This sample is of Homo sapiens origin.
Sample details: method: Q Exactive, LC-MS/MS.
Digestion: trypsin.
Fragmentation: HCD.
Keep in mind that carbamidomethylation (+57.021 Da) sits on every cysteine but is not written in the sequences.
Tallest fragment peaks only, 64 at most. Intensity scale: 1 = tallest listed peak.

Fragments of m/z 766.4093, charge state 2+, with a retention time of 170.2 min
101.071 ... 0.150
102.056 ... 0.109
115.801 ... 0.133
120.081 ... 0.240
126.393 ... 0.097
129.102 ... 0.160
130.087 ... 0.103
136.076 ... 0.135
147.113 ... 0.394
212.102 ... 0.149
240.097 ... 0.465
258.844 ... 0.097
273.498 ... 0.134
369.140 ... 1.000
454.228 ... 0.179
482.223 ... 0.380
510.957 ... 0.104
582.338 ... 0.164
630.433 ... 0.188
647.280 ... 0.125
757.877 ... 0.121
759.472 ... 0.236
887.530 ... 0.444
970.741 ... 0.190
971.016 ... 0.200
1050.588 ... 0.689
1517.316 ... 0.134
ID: [Gln->pyro-Glu]-QQEIYQELTRLK
P(correct): 99%
Modified residues: cyclisation to pyroglutamate on the N-terminus | Explained intensity: 76% | Bonds covered: 7 of 11 | From protein: CD209 antigen (CD209, Q9NNX6) | Order taken from the database: Q1-Q2, L8-L11
Fragment annotation: 147.11: y1, 630.43: y5, 759.47: y6, 887.53: y7, 1050.59: y8, 582.34: y9^2, 240.10: b2, 369.14: b3, 482.22: b4, 129.10: y1-18, 130.09: y1-17, 212.10: a2, 454.23: a4, 101.07: immonium Q, 102.06: immonium E, 136.08: immonium Y